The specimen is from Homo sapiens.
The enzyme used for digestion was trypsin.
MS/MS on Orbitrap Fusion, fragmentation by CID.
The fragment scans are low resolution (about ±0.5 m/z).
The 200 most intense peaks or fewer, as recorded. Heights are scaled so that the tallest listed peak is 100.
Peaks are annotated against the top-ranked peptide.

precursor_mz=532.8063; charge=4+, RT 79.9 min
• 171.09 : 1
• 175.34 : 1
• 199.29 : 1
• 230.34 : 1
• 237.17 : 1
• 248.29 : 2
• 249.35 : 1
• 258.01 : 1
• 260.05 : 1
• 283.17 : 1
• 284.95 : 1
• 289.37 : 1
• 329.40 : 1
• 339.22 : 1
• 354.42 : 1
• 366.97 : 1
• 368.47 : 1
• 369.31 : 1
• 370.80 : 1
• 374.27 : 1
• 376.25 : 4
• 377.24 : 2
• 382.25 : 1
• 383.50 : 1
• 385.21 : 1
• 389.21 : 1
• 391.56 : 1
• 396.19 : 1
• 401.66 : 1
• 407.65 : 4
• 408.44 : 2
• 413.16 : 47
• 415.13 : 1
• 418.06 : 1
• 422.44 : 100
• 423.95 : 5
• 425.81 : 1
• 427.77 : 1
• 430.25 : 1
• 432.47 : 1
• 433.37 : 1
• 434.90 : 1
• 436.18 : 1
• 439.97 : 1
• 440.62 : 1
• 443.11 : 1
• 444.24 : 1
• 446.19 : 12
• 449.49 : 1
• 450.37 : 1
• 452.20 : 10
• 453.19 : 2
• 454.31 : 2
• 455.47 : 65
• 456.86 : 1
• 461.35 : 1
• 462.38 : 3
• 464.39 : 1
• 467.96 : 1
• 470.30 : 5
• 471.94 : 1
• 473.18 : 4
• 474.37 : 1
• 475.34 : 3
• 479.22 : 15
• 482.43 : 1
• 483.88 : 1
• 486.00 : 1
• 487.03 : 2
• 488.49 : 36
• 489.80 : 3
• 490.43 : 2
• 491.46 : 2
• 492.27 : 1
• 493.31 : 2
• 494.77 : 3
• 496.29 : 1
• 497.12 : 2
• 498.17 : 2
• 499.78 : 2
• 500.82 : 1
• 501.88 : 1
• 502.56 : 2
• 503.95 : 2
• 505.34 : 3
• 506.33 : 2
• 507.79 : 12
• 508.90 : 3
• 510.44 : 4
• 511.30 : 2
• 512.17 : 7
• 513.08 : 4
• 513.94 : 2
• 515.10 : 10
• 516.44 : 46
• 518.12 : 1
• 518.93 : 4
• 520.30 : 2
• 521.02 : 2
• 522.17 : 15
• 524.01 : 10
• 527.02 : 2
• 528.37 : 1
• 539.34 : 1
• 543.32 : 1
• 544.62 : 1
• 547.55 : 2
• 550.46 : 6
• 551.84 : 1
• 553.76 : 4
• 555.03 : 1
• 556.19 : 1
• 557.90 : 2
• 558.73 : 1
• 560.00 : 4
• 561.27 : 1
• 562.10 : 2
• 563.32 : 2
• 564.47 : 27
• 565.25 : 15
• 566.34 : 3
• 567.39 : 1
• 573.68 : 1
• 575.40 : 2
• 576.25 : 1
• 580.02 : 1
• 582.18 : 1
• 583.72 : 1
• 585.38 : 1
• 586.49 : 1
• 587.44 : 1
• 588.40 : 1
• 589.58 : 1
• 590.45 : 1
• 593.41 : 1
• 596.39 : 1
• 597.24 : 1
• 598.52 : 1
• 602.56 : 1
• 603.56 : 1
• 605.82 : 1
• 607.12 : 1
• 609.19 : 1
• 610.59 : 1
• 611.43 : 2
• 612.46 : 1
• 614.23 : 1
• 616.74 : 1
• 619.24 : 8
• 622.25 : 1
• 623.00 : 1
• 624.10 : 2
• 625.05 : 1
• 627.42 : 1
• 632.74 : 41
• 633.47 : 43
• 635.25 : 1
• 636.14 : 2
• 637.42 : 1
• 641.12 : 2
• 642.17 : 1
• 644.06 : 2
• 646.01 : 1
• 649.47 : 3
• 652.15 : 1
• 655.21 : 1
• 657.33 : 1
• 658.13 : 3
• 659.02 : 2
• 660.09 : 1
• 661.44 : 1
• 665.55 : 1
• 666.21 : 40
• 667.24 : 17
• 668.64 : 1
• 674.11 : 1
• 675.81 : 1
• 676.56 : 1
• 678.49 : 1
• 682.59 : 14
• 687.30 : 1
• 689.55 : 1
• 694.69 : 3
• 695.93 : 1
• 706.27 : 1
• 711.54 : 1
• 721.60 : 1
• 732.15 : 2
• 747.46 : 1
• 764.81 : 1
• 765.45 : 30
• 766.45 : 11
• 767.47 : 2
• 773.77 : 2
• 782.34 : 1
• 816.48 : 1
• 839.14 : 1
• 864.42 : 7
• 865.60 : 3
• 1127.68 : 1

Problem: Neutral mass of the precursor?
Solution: Applying (m/z − 1.00728) × 4 yields 2127.196 Da.

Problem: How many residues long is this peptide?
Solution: 15 residues.

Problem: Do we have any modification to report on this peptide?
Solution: Yes, record a TMT 6/10/11-plex tag on the N-terminus and carbamidomethylation on C6.

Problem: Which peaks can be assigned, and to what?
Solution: 452.20 -> y3; 565.25 -> y4; 666.21 -> y5; 765.45 -> y6; 864.42 -> y7; 507.79 -> b6²⁺; 564.47 -> b7²⁺; 632.74 -> b8²⁺; 422.44 -> b8³⁺; 682.59 -> b9²⁺; 455.47 -> b9³⁺; 488.49 -> b10³⁺; 522.17 -> b11³⁺; 453.19 -> y3+i; 566.34 -> y4+i; 667.24 -> y5+i; 766.45 -> y6+i; 865.60 -> y7+i

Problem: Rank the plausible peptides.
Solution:
* [TMT6plex]-RQLLNC[Carbamidomethyl]LHVVTLYNR [high]

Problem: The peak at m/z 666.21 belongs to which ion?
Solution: m/z 666.21 is y5: the last 5 residues (TLYNR), charge 1+.